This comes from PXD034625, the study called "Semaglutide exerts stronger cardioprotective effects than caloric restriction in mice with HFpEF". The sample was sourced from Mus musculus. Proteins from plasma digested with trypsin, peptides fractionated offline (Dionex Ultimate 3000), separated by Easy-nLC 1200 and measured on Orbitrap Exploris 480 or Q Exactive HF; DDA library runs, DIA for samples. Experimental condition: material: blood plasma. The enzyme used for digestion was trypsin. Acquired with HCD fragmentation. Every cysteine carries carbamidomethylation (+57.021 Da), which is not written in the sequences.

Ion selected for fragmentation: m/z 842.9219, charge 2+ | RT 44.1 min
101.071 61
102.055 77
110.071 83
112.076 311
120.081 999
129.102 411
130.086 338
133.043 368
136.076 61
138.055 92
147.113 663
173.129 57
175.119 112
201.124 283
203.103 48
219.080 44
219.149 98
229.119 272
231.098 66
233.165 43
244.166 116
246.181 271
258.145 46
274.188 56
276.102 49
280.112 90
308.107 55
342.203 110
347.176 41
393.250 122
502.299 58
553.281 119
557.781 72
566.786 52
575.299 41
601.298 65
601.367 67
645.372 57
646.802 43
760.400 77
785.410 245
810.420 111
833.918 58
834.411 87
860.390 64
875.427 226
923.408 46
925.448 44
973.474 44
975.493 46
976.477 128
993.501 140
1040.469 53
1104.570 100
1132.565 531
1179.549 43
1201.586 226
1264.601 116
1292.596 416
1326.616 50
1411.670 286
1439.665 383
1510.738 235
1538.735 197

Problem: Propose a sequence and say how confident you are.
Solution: DLLFRDDTK(+27.99)CFVK
Estimated confidence: 0.90
Runners-up: nothing close

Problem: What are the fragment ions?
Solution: 147.11 = y1, 246.18 = y2, 393.25 = y3, 553.28 = y4, 810.42 = y6, 925.45 = y7, 1040.47 = y8, 785.41 = y12++, 229.12 = b2, 342.20 = b3, 645.37 = b5, 760.40 = b6, 875.43 = b7, 976.48 = b8, 1132.57 = b9, 566.79 = b9++, 1292.60 = b10, 646.80 = b10++, 1439.67 = b11, 1538.74 = b12, 129.10 = y1-H2O, 130.09 = y1-NH3, 1179.55 = y9-NH3, 1326.62 = y10-NH3, 557.78 = b9-H2O++, 201.12 = a2, 1104.57 = a9, 1264.60 = a10, 1411.67 = a11, 1510.74 = a12, 833.92 = prec-H2O++, 834.41 = prec-NH3++, 258.15 = TK(+27.99) internal, 280.11 = CF-CO internal, 308.11 = CF internal, 120.08 = imm. F, 133.04 = imm. C(cam)